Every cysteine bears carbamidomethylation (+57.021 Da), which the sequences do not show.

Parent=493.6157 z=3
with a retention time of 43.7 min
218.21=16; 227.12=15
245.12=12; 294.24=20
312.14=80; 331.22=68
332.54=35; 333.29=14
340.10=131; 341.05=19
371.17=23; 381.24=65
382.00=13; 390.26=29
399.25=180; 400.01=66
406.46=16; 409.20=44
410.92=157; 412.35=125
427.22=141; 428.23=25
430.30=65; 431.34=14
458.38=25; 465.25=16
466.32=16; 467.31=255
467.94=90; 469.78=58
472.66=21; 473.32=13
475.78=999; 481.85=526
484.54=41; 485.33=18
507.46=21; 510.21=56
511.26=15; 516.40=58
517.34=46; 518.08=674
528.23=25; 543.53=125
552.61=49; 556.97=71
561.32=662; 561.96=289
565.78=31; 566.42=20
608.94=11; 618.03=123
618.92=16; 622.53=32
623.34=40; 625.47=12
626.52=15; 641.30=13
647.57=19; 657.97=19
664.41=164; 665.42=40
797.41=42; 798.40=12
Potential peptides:
* EDLSTLRFSVLAK, probability 0.99
Calculated monoisotopic mass: 1477.8140 Da
Mass error: +7.6 ppm
Matched intensity: 56%
Measured neutral mass: 1477.825 Da
Peak assignments: {"y3": 331.22, "y4": 430.30, "y6": 664.41, "y7^2": 410.92, "y8^2": 467.31, "y9^2": 518.08, "y10^2": 561.32, "y11^2": 618.03, "b8^2": 481.85, "b3-H2O": 340.10, "b4-H2O": 427.22, "b5-H2O": 528.23, "b7-H2O": 797.41, "b7-H2O^2": 399.25, "y4-H2O or y11^3": 412.35, "b4-H2O+i": 428.23, "y4+i": 431.34, "y6+i": 665.42, "b7-H2O+i": 798.40}

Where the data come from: Sample conditions: run type: standard; material: synthetic tryptic peptide pool. The mass spectrometer used was Orbitrap Fusion ETD, with CID as the fragmentation method. The fragment scans are low resolution (about ±0.5 m/z). Origin: chemical peptide synthesis.